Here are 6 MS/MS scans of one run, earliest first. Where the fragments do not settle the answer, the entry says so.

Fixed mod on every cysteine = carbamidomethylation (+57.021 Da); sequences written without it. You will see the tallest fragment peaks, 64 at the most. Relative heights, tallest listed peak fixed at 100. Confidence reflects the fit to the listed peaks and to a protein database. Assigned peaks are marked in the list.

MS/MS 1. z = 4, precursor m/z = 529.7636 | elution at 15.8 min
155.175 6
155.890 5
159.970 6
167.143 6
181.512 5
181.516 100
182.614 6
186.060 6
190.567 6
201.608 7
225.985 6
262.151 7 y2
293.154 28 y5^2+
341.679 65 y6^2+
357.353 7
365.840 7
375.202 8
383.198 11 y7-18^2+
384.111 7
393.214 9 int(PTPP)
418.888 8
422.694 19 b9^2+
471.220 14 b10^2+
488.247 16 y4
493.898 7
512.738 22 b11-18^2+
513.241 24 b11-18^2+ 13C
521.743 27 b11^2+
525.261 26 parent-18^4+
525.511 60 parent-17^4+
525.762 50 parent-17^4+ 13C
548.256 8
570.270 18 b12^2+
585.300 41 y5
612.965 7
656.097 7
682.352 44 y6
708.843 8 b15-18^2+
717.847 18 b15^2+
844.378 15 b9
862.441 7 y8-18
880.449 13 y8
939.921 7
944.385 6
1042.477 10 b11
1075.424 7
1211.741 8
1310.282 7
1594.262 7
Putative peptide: GKGKGGDDEPTPPPTPPPESR (90%)

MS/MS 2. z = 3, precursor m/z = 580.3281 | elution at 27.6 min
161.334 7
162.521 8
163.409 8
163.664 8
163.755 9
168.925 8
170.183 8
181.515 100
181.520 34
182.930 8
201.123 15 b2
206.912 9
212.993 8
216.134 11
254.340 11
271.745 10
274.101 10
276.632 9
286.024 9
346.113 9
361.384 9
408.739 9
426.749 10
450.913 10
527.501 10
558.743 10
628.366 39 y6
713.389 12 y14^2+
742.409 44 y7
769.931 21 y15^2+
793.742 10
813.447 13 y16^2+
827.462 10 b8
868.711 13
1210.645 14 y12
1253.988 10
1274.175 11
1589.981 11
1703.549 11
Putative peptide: LSISKSPNAVNPVVEGK (90%)

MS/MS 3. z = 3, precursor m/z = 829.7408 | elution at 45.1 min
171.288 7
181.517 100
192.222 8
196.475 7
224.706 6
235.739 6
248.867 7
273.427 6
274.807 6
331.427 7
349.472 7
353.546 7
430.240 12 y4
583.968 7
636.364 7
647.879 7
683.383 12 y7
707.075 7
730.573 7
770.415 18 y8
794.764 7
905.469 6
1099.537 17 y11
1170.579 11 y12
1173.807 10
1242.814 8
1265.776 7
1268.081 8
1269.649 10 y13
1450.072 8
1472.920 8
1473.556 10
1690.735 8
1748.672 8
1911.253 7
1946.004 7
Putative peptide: VRDTAGEAFDGVVADDVSPGVSPAR (90%)

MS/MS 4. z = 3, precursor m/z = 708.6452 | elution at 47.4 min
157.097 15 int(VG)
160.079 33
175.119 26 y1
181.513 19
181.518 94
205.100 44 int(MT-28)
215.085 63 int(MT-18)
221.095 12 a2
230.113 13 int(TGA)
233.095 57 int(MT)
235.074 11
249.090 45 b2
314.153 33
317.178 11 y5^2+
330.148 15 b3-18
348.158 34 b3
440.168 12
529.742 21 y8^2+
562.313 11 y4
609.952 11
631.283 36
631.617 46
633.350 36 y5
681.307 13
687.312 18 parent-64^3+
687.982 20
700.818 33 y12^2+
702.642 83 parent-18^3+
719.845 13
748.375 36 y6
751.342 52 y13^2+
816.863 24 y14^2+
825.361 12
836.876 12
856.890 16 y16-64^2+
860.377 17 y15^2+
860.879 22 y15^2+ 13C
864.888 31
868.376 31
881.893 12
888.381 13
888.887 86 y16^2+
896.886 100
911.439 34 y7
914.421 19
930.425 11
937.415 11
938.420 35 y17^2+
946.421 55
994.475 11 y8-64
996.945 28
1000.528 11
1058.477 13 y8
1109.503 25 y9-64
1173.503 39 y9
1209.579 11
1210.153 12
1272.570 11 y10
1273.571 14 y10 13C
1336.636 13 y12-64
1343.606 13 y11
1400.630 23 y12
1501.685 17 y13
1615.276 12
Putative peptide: M[Oxidation]TVGSMTGAVDM[Oxidation]YDACVKR (60%) or MTVGSM[Oxidation]TGAVDM[Oxidation]YDACVKR (40%)
The peaks do not settle the modification site.

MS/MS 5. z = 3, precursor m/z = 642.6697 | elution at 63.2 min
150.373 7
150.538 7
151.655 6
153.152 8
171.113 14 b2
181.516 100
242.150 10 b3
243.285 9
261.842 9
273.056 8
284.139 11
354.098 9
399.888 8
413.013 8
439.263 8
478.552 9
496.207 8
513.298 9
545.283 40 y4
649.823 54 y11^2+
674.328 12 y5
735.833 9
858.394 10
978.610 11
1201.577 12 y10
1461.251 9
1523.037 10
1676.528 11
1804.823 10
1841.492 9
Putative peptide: GLAVSVTPPESTLEPWSR (90%)

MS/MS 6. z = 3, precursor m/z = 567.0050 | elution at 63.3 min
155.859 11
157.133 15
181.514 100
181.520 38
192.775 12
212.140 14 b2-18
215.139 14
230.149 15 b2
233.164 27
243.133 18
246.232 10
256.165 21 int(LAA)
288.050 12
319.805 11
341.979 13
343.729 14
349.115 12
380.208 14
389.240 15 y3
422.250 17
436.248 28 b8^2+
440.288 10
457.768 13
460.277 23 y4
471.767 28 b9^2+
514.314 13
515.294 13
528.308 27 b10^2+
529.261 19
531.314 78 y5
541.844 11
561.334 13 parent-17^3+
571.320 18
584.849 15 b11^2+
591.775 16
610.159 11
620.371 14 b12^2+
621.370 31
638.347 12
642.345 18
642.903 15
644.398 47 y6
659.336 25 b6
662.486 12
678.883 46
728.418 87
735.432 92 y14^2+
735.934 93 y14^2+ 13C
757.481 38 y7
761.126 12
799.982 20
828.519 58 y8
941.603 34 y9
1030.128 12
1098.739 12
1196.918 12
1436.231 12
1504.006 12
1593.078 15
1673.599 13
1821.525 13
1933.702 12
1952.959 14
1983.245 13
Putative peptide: TKGEDKVLALLAALEK (99%)

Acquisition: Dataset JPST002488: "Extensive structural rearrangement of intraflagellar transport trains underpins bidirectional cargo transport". Source organism: Chlamydomonas reinhardtii. Proteolytic enzyme: trypsin. The instrument in this experiment was Orbitrap Eclipse.